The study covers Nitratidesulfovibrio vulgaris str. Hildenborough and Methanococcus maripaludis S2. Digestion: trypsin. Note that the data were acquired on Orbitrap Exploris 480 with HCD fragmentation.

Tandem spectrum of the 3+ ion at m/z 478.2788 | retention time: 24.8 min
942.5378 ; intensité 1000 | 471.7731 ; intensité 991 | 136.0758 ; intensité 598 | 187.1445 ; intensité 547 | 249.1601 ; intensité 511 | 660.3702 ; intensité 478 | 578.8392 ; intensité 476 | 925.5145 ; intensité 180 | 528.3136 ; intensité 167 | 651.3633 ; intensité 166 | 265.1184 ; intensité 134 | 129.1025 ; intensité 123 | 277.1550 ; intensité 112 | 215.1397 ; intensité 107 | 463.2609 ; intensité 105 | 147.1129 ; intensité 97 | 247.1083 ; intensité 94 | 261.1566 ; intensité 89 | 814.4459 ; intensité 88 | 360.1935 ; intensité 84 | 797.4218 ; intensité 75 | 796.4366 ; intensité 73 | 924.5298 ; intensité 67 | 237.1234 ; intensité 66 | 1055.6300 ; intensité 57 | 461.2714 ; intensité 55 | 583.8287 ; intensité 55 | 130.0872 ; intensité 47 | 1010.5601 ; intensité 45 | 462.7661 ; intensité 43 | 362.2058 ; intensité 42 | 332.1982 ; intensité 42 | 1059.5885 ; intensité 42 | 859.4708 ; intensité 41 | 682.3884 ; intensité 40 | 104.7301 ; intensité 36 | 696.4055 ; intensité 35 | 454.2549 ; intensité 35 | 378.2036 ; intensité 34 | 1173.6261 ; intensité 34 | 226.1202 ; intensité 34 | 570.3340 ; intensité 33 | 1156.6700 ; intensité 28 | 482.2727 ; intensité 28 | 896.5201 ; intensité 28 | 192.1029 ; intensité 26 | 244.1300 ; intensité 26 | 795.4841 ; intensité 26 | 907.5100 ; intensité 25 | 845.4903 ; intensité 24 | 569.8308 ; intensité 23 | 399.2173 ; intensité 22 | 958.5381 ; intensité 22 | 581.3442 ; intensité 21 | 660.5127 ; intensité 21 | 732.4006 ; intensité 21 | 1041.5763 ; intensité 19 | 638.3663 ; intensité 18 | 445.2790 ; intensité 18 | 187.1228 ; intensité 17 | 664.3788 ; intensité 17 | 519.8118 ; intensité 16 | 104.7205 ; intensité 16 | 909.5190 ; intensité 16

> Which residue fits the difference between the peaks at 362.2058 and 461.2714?
Gap: 99.0656 | Match: valine (V) | Residue mass: 99.0684

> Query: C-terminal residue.
Lysine, i.e. K.

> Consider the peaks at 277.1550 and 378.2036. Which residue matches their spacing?
The difference is 101.0486, which corresponds to threonine (T), residue mass 101.0477.

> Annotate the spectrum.
y1	147.1129
y2	261.1566
y3	362.2058
y4	461.2714
y6	732.4006
y7	845.4903
y8	942.5378
y8^2	471.7731
y9	1055.6300
y9^2	528.3136
y10	1156.6700
y10^2	578.8392
y11^2	660.3702
b2	277.1550
b3	378.2036
y1-H2O	129.1025
y1-NH3	130.0872
y2-NH3	244.1300
y8-H2O	924.5298
y8-NH3	925.5145
y8-H2O^2	462.7661
y8-NH3^2	463.2609
y10-H2O^2	569.8308
y11-H2O^2	651.3633
b3-H2O	360.1935
b5-H2O	570.3340
a2	249.1601
int. TI-CO	187.1445
int. TI	215.1397
int. YT-CO	237.1234
int. YT-H2O	247.1083
int. YT	265.1184
int. PLRD	482.2727
int. PLRDV	581.3442
int. PLRDVT	682.3884
immonium Y	136.0758

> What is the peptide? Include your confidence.
IYTIPLRDVTNK [99%]